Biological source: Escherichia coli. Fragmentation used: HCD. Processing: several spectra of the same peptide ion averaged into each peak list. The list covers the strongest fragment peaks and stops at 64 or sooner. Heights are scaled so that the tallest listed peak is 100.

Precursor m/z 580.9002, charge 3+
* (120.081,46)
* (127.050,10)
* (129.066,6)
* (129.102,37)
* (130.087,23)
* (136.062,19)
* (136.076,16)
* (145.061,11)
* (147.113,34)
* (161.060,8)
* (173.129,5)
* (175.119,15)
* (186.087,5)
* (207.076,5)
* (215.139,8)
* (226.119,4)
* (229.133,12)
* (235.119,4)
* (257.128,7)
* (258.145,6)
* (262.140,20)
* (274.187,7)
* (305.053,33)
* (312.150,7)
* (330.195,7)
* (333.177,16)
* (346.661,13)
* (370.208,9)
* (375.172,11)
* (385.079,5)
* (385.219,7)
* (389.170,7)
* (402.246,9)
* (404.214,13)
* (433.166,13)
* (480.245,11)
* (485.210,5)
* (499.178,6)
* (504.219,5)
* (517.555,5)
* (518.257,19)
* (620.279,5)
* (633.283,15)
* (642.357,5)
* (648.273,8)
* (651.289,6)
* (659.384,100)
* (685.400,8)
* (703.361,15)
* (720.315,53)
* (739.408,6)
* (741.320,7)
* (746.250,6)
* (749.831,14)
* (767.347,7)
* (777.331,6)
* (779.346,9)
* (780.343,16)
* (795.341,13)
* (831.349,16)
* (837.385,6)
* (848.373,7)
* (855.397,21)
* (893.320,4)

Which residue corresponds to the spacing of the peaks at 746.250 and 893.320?
The interval measures 147.070 and matches phenylalanine (F), residue mass 147.068.

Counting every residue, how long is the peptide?
15 residues.

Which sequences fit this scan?
1. GSS(ph)DRYFQSDNAADK	90%
2. GS(ph)SDRYFQSDNAADK	10%

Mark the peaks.
120.081	immonium F
127.050	b2-H2O
129.102	y1-H2O
130.087	y1-NH3
136.076	immonium Y
145.061	b2
147.113	y1
186.087	int NA
257.128	int NAA
262.140	y2
333.177	y3
404.214	y4
485.210	b5-H3PO4
518.257	y5
633.283	y6
648.273	b6-H3PO4
720.315	y7
746.250	b6
749.831	y13-H3PO4 2+
795.341	b7-H3PO4
831.349	y8-NH3
848.373	y8
893.320	b7

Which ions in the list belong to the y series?
y1, y2, y3, y4, y5, y6, y7 and y8.

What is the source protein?
Inosine-5'-monophosphate dehydrogenase (guaB, P0ADG7), residues 397 to 411.